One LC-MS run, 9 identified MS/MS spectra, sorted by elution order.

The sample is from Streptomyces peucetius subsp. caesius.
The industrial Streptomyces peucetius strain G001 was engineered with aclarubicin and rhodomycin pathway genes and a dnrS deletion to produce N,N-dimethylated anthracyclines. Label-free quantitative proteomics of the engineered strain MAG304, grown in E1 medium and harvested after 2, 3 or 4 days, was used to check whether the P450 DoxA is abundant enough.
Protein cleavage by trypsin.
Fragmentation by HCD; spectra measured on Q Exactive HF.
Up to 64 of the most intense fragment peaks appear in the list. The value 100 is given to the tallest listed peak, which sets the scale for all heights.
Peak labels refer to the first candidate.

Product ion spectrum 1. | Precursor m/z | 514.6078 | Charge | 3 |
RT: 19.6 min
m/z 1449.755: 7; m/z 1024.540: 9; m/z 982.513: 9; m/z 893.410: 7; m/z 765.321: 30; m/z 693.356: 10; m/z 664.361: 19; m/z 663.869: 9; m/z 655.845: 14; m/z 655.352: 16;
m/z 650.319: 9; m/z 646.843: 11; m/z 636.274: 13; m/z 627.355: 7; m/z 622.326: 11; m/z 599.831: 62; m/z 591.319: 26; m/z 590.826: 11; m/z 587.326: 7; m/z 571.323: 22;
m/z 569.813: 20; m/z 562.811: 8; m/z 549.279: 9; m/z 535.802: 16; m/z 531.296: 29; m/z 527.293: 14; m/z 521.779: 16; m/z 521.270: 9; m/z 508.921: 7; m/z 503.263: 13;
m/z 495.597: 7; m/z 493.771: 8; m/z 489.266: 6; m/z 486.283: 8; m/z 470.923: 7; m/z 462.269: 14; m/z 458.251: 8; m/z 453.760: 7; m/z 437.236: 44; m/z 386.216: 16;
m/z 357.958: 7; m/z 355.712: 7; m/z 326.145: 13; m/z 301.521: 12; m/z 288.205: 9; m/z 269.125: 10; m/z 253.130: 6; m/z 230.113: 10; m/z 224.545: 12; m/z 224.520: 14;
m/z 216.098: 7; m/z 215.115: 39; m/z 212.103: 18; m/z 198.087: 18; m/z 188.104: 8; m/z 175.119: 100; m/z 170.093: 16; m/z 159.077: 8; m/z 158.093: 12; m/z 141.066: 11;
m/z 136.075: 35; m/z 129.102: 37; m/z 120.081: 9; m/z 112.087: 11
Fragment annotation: y1 +R = 175.119, y7^2 = 355.712, y9^2 +GR = 462.269, y10^2 +F = 535.802, y11^2 +A = 571.323, y12^2 +G = 599.831, y13^2 +Q = 663.869, y15^3 +GT = 495.597, b3 +GGT = 216.098, y1-NH3 = 158.093, y9-NH3^2 = 453.760, y10-NH3^2 = 527.293, y11-NH3^2 = 562.811, y12-NH3^2 = 591.319, y13-NH3^2 = 655.352, b3-H2O = 198.087, b4-H2O = 326.145, a3 = 188.104, int PGG = 212.103, int FGRP = 458.251, immonium R-NH3 = 112.087, immonium F = 120.081
Potential peptides: {"GGTQGAFGRPGGPARR": "probable, 90%"}

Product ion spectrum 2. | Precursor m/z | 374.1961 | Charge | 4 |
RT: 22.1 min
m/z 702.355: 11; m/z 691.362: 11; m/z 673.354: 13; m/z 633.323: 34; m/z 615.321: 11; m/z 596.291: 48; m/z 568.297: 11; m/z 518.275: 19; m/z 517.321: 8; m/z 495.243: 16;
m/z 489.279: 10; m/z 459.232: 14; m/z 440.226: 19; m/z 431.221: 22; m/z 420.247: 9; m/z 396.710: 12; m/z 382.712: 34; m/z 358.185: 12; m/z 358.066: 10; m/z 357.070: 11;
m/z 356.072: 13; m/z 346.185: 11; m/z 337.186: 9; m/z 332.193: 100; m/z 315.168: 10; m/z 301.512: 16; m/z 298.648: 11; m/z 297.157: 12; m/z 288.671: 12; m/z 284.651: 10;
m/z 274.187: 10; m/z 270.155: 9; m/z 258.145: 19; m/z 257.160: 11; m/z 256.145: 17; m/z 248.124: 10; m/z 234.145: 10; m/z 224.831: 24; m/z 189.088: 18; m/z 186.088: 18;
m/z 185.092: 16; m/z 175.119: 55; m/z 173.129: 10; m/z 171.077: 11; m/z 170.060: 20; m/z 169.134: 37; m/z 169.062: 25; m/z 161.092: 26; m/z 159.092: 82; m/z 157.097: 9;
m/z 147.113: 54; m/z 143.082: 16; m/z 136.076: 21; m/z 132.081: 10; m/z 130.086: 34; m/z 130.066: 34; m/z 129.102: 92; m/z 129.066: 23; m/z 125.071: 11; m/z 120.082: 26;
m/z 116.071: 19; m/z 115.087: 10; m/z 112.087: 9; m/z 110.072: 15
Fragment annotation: y1 +K = 147.113, y3 +GQ = 332.193, y4 +W = 518.275, y5 +P = 615.321, y6 +S = 702.355, b2 +TS = 189.088, b5 +GGR = 459.232, b6 +H = 596.291, b6^2 = 298.648, b8^2 +PV = 396.710, b9^2 +S = 440.226, y1-H2O = 129.102, y1-NH3 = 130.086, y2-H2O = 257.160, y2-NH3 = 258.145, y3-NH3 = 315.168, b2-H2O = 171.077, b9-H2O^2 = 431.221, a2 = 161.092, a6 = 568.297, int SGGR = 358.185, immonium H = 110.072, immonium R-NH3 = 112.087, immonium W = 159.092
Potential peptides: {"TSGGRHPVSPWGQK": "secure, 99%"}

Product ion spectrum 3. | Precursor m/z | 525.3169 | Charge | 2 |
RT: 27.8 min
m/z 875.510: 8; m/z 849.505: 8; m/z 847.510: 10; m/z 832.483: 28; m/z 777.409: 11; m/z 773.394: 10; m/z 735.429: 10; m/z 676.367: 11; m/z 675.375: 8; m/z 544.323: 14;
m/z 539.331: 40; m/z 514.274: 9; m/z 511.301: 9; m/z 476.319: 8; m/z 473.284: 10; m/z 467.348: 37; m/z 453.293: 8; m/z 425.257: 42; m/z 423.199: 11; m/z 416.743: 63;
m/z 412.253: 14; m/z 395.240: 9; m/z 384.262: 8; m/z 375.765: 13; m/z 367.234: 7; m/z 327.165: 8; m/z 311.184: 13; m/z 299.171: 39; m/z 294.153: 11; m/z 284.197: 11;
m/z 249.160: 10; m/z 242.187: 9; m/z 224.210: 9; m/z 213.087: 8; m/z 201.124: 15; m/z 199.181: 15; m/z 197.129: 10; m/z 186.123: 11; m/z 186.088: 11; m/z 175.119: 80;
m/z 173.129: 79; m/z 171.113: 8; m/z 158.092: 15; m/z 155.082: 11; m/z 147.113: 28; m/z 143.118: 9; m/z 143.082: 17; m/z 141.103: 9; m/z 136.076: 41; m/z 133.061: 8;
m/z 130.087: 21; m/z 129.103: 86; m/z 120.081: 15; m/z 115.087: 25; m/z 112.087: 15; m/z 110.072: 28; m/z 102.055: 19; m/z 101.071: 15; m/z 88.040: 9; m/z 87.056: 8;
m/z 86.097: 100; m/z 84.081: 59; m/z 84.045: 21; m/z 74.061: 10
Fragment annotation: y1 +R = 175.119, y5 = 539.331, y8 +PGR = 849.505, y8^2 = 425.257, b2 +SL = 201.124, b5 +PGR = 511.301, b9 = 875.510, y1-NH3 = 158.092, y7-NH3 = 735.429, y8-NH3 = 832.483, y8-NH3^2 = 416.743, y9-NH3^2 = 473.284, a2 = 173.129, a9 = 847.510, int PGR = 311.184, immonium L/I = 86.097, immonium R-NH3 = 112.087
Potential peptides: {"SLPGRPPGIR": "probable, 90%"}

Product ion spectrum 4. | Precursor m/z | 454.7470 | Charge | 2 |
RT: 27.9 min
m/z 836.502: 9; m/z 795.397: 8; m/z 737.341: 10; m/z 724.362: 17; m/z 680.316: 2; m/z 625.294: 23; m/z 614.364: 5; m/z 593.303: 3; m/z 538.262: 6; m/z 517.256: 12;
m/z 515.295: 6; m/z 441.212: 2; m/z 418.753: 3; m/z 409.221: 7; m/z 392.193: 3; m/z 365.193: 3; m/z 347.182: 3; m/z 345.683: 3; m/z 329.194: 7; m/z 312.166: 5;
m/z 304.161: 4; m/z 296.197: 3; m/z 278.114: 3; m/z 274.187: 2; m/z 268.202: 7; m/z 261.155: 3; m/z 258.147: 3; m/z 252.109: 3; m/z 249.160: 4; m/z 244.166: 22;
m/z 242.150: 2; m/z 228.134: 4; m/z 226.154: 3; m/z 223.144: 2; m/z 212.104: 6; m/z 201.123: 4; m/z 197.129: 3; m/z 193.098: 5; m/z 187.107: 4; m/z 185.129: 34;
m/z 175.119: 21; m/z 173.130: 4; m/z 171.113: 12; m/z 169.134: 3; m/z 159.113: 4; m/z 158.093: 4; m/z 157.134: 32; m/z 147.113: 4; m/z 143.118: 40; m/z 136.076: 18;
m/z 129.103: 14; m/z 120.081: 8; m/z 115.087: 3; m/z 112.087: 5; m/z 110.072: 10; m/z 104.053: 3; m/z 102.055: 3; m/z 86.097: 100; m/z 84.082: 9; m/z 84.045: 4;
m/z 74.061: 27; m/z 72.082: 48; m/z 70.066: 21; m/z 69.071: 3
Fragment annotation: y1 +R = 175.119, y3 +YA = 409.221, y4 +E = 538.262, y5 +S = 625.294, y6 +V = 724.362, y7 +A = 795.397, b2 +IA = 185.129, y1-NH3 = 158.093, y3-NH3 = 392.193, a2 = 157.134, int VS-CO = 159.113, int VS = 187.107, int AVS = 258.147, immonium V = 72.082, immonium E-H2O = 84.045, immonium L/I = 86.097, immonium E = 102.055, immonium R-NH3 = 112.087, immonium Y = 136.076
Potential peptides: {"IAVSEYAR": "secure, 99%"}
Looks chimeric with: AVGYGMPGR/2 at m/z 454.23, with b2 = 171.113, b3 = 228.134, y3 = 329.194, y5 = 517.256, y6 = 680.316, y7 = 737.341

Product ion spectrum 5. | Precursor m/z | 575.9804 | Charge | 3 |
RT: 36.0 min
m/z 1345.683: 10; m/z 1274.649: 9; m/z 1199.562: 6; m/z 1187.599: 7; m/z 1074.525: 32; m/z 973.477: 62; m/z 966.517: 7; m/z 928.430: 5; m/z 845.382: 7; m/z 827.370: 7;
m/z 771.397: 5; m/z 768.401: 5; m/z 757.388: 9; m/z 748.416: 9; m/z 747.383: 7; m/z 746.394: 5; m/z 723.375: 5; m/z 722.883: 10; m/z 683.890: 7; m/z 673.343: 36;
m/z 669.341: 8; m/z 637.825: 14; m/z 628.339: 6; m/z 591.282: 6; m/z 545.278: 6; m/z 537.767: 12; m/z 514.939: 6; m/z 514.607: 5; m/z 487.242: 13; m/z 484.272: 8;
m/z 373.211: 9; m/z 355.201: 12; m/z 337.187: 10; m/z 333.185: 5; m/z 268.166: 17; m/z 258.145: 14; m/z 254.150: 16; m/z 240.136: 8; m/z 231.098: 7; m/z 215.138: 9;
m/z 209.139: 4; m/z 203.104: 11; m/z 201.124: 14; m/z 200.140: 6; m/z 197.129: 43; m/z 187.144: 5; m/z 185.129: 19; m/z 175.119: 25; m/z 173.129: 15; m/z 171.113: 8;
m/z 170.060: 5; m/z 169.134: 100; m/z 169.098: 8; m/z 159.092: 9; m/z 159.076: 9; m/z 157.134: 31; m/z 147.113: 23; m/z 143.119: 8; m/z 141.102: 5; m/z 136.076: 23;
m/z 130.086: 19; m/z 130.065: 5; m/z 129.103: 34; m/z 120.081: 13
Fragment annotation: y1 +K = 147.113, y5 = 591.282, y6 +R = 747.383, y8 +PE = 973.477, y8^2 = 487.242, y9 +T = 1074.525, y9^2 = 537.767, y10 +I = 1187.599, y11 +S = 1274.649, y11^2 = 637.825, y12 +A = 1345.683, y12^2 = 673.343, y13^2 +V = 722.883, y14^2 +P = 771.397, y14^3 = 514.607, b2 +IA = 185.129, y1-H2O = 129.103, y1-NH3 = 130.086, y2-H2O = 258.145, a2 = 157.134, int APV = 268.166, int ASIT = 373.211, y14^3 iso1 = 514.939
Potential peptides: {"IAPVASITPERPSMEK": "secure, 99%"}

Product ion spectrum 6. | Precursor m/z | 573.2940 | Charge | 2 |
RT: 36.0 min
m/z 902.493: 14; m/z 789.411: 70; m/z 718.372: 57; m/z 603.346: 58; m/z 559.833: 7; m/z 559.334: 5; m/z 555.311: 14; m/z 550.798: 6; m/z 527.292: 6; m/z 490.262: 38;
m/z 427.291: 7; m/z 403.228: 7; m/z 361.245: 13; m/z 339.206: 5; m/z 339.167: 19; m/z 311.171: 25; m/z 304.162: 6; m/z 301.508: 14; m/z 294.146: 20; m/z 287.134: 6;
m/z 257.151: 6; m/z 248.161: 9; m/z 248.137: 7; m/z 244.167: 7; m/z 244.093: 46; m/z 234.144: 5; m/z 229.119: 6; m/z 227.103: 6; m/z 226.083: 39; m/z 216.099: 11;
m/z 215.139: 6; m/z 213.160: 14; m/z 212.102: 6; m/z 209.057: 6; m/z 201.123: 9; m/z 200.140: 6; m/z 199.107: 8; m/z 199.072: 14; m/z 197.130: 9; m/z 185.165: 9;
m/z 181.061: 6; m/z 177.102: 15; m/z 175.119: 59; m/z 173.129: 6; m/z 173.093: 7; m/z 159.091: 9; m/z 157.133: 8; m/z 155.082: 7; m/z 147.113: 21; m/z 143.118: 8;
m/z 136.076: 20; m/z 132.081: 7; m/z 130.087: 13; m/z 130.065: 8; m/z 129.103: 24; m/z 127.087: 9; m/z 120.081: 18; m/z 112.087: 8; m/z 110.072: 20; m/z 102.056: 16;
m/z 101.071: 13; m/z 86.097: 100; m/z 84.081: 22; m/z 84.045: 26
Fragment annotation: y1 +R = 175.119, y2 +E = 304.162, y3 +V = 403.228, y4 +S = 490.262, y5 +L = 603.346, y6 +D = 718.372, y7 +A = 789.411, y8 +I = 902.493, b2 +EN = 244.093, y2-NH3 = 287.134, b2-H2O = 226.083, b3-H2O = 339.167, a1 = 102.056, a2 = 216.099, int LS-CO = 173.129, int LS = 201.123, int DL = 229.119, immonium E-H2O = 84.045, immonium L/I = 86.097, immonium R-NH3 = 112.087
Potential peptides: {"ENIADLSVER": "secure, 99%"}

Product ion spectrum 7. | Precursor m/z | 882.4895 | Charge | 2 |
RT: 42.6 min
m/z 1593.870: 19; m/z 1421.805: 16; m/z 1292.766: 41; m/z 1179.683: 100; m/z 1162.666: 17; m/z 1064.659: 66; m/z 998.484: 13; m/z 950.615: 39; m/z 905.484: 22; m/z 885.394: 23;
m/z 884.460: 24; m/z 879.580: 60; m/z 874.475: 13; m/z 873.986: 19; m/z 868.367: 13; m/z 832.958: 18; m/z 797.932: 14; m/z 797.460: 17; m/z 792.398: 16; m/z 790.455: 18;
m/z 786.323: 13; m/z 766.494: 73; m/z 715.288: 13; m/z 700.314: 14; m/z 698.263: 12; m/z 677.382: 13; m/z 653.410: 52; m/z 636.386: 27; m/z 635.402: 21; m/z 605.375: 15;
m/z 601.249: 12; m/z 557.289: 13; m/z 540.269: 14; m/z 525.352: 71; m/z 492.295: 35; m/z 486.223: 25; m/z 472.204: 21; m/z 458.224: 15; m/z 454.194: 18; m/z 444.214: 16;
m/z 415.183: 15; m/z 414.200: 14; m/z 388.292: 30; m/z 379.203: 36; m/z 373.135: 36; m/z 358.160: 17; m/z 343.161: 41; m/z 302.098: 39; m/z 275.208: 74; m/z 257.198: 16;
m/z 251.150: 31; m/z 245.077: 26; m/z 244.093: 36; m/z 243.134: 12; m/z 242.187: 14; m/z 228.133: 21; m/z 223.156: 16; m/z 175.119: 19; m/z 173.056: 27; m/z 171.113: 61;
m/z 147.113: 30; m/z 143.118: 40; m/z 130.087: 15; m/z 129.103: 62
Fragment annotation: y1 +K = 147.113, y2 +K = 275.208, y3 +I = 388.292, y4 +H = 525.352, y5 +Q = 653.410, y6 +I = 766.494, y7 +I = 879.580, y8 +A = 950.615, y9 +N = 1064.659, y10 +D = 1179.683, y11 +L = 1292.766, y12 +E = 1421.805, y14 +GD = 1593.870, y15^2 +A = 832.958, b2 +VA = 171.113, b3 +G = 228.133, b4 +D = 343.161, b5 +E = 472.204, b7 +LD = 700.314, b9 +NA = 885.394, b10 +I = 998.484, y1-H2O = 129.103, y1-NH3 = 130.087, y2-H2O = 257.198, y5-NH3 = 636.386, y10-NH3 = 1162.666, b5-H2O = 454.194, b9-NH3 = 868.367, a2 = 143.118, int GD = 173.056, int HI-CO = 223.156, int IK = 242.187, int EL = 243.134, int AGD = 244.093, int DE = 245.077, int HI = 251.150, int GDE = 302.098, int DEL = 358.160, int AGDE = 373.135, int LDNA = 414.200, int GDEL = 415.183, int IIQH = 492.295
Potential peptides: {"VAGDELDNAIIQHIKK": "secure, 99%"}

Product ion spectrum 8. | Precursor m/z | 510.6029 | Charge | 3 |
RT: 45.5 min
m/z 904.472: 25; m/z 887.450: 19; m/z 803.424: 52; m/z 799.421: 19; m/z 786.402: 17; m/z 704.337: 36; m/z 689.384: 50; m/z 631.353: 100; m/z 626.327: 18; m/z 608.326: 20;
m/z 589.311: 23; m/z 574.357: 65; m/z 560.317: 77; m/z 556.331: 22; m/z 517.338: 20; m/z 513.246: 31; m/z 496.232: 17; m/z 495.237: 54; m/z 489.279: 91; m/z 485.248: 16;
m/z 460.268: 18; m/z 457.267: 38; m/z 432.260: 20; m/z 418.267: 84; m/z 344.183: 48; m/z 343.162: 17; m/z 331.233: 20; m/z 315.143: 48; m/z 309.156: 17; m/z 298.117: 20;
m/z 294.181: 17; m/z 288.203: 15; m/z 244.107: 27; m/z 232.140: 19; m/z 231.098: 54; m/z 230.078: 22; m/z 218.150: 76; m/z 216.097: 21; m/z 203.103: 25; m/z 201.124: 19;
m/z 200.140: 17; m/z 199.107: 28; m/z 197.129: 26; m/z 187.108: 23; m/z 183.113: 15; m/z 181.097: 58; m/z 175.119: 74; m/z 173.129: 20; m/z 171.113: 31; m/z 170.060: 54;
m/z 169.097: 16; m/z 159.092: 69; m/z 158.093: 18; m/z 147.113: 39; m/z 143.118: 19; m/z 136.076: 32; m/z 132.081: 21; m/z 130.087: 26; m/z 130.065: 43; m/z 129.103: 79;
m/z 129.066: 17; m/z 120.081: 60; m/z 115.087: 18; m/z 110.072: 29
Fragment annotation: y1 +K = 147.113, y2 +A = 218.150, y3 +I = 331.233, y4 +S = 418.267, y5 +V = 517.338, y6 +G = 574.357, y7 +D = 689.384, y8 +N = 803.424, y9 +T = 904.472, y12^2 +PTI = 608.326, b2 +WG = 244.107, b3 +A = 315.143, b5 +PT = 513.246, b6 +I = 626.327, y1-H2O = 129.103, y1-NH3 = 130.087, y2-H2O = 200.140, y2-NH3 = 201.124, y8-NH3 = 786.402, y9-NH3 = 887.450, b5-H2O = 495.237, a5 = 485.248, immonium W = 159.092
Potential peptides: {"WGAPTITNDGVSIAK": "secure, 99%"}

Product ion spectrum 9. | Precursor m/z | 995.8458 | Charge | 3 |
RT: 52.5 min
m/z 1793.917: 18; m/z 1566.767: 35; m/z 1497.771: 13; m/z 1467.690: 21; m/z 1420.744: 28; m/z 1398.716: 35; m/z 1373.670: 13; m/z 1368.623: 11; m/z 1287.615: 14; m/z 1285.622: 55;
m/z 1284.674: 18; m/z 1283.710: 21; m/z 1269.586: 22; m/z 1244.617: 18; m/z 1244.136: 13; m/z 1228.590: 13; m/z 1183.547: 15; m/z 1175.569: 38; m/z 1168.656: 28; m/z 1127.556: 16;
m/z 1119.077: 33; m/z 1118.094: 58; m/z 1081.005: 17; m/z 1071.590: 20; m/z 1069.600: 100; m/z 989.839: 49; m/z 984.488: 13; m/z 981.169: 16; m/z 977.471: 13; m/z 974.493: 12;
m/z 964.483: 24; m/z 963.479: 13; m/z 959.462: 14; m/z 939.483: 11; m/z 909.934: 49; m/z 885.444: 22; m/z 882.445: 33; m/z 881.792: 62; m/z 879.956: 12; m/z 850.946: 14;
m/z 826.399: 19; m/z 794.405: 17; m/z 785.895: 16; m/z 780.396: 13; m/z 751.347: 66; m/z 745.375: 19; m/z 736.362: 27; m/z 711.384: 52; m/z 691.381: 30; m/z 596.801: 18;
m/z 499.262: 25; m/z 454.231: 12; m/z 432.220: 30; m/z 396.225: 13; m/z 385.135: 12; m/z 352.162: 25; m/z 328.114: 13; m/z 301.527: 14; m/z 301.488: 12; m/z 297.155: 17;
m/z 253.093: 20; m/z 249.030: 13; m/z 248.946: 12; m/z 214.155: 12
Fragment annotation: y7 = 691.381, y9 +C(cam)L = 964.483, y10 +Y = 1127.556, y11 +T = 1228.590, y12 +G = 1285.622, y13 +L = 1398.716, y14 +V = 1497.771, y17 +PAQ = 1793.917, y20^2 +RVW = 1118.094, y22^2 +HD = 1244.136, b5 = 499.262, b7 +HD = 751.347, b8^2 +R = 454.231, b10^2 +VW = 596.801, b14^2 = 794.405, b15^2 +L = 850.946, b10-NH3 = 1175.569, b13-NH3^2 = 736.362, b14-NH3^2 = 785.895, precursor-H2O^3 = 989.839, int PAQ = 297.155, int PAQV = 396.225
Potential peptides: {"VGADRHDRVWPAQVLGTYC(cam)LGGTLTSR": "probable, 90%"}